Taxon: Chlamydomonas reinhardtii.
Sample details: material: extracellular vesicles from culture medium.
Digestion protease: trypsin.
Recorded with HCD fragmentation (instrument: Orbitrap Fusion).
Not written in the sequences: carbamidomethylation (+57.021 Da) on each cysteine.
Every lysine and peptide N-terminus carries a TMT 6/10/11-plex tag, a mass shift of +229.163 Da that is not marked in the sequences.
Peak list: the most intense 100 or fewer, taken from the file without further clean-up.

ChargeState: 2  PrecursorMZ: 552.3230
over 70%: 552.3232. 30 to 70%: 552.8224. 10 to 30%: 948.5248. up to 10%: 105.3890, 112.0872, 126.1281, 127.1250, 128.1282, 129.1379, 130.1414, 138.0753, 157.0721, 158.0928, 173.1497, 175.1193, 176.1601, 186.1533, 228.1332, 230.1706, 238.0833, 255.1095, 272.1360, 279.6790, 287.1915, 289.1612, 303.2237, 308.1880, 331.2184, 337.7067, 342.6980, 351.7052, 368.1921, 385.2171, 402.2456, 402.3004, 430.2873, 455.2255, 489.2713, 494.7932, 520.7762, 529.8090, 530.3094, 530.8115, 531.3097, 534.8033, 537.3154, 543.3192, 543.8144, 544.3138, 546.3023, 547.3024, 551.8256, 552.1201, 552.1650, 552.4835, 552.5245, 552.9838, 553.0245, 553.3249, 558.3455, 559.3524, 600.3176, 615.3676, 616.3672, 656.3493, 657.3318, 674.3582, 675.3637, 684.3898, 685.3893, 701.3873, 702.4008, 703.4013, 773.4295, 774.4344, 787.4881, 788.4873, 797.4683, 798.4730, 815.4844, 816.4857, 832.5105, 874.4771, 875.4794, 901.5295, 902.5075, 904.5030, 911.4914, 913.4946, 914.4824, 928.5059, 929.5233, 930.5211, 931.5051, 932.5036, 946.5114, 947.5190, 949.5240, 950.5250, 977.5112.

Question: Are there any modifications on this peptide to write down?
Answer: Negative.

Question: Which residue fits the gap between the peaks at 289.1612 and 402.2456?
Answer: The two peaks differ by 113.0844; this matches leucine or isoleucine (L/I), residue mass 113.0841.

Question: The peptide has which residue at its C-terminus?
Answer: Arginine (R).

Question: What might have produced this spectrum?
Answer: TVQGSLNR
Certainty: very strong, 99%

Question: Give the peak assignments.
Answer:
112.0872: immonium R-NH3
126.1281: tag reporter
127.1250: tag reporter
128.1282: tag reporter
129.1379: tag reporter
130.1414: tag reporter
158.0928: y1-NH3
175.1193: y1
228.1332: int(VQ)
230.1706: tag ion
272.1360: y2-NH3
289.1612: y2
303.2237: a1
331.2184: b1
385.2171: y3-NH3
402.2456: y3
430.2873: b2
543.3192: parent-H2O 2+
543.8144: parent-NH3 2+
544.3138: parent-NH3 2+ M+1
546.3023: y5
547.3024: y5 M+1
552.3232: parent 2+
552.8224: parent 2+ M+1
553.3249: parent 2+ M+2
558.3455: b3
559.3524: b3 M+1
615.3676: b4
616.3672: b4 M+1
656.3493: y6-H2O
657.3318: y6-NH3
674.3582: y6
675.3637: y6 M+1
684.3898: b5-H2O
685.3893: b5-H2O M+1
702.4008: b5
703.4013: b5 M+1
773.4295: y7
774.4344: y7 M+1
787.4881: a6
788.4873: a6 M+1
797.4683: b6-H2O
798.4730: b6-H2O M+1
815.4844: b6
816.4857: b6 M+1
901.5295: a7
929.5233: b7
930.5211: b7 M+1

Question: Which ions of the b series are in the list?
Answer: b1, b2, b3, b4, b5, b6 and b7.

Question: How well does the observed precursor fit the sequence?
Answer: m/z (calc) = 552.3222; error = +1.5 ppm.

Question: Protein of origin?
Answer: Uncharacterized protein (CHLRE_06g278212v5, A0A2K3DP61), residues 869 to 876.

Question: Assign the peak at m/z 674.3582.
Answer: You are looking at y6 at m/z 674.3582, which corresponds to the last 6 residues (QGSLNR), charge 1+.